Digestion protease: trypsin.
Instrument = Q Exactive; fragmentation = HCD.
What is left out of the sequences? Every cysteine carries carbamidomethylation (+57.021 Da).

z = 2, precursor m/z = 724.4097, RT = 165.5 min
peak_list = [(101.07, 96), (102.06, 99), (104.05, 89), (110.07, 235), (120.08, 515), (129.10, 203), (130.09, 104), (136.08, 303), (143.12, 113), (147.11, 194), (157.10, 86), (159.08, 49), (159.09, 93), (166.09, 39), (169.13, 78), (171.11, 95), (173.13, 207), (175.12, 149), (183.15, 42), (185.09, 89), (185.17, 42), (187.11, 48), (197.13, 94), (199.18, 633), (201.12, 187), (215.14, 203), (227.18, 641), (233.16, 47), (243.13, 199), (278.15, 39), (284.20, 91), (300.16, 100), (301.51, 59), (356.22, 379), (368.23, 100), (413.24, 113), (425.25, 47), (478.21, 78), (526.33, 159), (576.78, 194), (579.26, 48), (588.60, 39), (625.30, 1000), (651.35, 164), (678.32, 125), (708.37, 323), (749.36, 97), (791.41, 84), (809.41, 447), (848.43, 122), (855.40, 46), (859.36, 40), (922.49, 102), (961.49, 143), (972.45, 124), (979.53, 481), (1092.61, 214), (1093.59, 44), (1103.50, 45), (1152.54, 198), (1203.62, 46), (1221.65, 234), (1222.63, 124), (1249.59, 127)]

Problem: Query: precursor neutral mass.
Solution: 1446.805 Da, where the mass equals 2 times (m/z − 1.00728).

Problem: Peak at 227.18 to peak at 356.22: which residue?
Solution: For a gap of 129.04, the match is glutamate (E), with residue mass 129.04.

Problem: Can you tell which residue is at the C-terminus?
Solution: L/I, that is, leucine or isoleucine.

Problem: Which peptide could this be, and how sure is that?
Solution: ILELGITGPEGHVL
Chance of being right: 0.95

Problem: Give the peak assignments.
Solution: 368.23 (y3), 425.25 (y4), 651.35 (y6), 708.37 (y7), 809.41 (y8), 922.49 (y9), 979.53 (y10), 1092.61 (y11), 1221.65 (y12), 227.18 (b2), 356.22 (b3), 526.33 (b5), 791.41 (y8-H2O), 1203.62 (y12-H2O), 199.18 (a2), 284.20 (int(LGI)), 300.16 (int(ELG)), 413.24 (int(LELG)), 102.06 (E immonium), 110.07 (H immonium)

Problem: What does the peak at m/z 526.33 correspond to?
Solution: At m/z 526.33 the ion is b5, which denotes the first 5 residues (ILELG), charge 1+.

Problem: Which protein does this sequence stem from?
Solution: Dihydropyrimidinase-related protein 2 (DPYSL2, Q90635, Gallus gallus), residues 212 to 225 (other genes whose proteins hold it: 6).